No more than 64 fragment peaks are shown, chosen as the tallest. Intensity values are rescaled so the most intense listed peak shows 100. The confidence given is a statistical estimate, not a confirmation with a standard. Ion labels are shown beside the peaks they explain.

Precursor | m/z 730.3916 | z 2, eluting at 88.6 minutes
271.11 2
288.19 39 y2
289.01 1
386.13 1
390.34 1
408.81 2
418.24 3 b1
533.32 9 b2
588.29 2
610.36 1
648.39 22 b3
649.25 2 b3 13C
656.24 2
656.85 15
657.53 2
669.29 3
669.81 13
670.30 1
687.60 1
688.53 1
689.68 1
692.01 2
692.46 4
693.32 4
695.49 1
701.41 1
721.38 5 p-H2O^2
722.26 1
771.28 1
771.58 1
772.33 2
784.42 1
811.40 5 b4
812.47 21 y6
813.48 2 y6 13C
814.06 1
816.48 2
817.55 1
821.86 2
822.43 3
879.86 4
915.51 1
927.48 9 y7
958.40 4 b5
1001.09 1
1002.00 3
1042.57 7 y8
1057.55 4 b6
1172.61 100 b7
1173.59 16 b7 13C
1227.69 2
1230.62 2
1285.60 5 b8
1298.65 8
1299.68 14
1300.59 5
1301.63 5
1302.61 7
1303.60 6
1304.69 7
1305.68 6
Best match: [TMTpro]-LDDYFVDLR
Posterior probability: 99%
PTMs: a TMTpro tag on the N-terminus | Monoisotopic mass: 1458.7679 Da | Precursor error: +0.5 ppm | Explained intensity: 63% | Backbone bonds with an ion: 8 of 8 | Taxon: Streptomyces formicae | Observed mass: 1458.769 Da | Residues the ladder does not order: none

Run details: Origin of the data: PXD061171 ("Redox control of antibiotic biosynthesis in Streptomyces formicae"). The sample under study is from Streptomyces formicae. The sample: material: whole-cell biomass; medium: SFM agar; time: 5 days growth. Proteins were proteolysed with trypsin. Which instrument and fragmentation? Orbitrap Eclipse and CID. Expect fragment mass errors of up to 0.5 m/z.